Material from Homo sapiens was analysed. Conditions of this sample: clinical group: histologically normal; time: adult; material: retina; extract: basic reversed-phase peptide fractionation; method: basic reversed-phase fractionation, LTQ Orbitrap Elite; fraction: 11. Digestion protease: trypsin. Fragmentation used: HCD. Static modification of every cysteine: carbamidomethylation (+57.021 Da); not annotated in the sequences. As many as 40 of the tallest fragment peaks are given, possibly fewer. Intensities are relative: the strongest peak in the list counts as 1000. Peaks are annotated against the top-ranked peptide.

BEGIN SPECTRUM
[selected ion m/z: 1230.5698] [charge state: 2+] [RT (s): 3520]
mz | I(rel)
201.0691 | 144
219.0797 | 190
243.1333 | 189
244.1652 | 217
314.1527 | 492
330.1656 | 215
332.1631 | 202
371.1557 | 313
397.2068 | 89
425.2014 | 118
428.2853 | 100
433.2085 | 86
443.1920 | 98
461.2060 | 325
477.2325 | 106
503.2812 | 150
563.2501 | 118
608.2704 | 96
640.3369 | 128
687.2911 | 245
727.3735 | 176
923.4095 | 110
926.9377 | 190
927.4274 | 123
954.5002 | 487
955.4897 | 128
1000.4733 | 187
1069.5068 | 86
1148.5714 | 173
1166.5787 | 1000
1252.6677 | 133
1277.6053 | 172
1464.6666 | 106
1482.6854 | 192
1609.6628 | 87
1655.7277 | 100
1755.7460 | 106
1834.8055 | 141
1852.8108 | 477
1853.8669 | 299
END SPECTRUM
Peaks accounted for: 244.1652 y2 +PK, 503.2812 y5 +TGT, 640.3369 y6 +H, 727.3735 y7 +S, 954.5002 y10 +GGL, 1166.5787 y12 +PN[Deamidated], 926.9377 y19++, 1000.4733 y20++ +F, 219.0797 b2 +MS, 332.1631 b3 +L, 461.2060 b4 +E, 608.2704 b5 +F, 1148.5714 y12-H2O, 1277.6053 y13-NH3, 201.0691 b2-H2O, 314.1527 b3-H2O, 443.1920 b4-H2O, 433.2085 a4, 243.1333 int LE, 330.1656 int SLE, 371.1557 int PTGD, 477.2325 int SLEF
Candidates:
1. MSLEFPTGDSTQPN[Deamidated]GGLSHTGTPK, probability 90%
PTMs: deamidation on N14; Molecular formula: C104H162N28O39S; Intensity explained: 66%; Bond coverage: 10 of 23; Source protein: Endophilin-A1 (SH3GL2, Q99962); Location: 261-284; Organism: Homo sapiens; Order not fixed by the main ion series: M1-S2, P6-Q12, P13-N14, G15-L17, T20-T22, P23-K24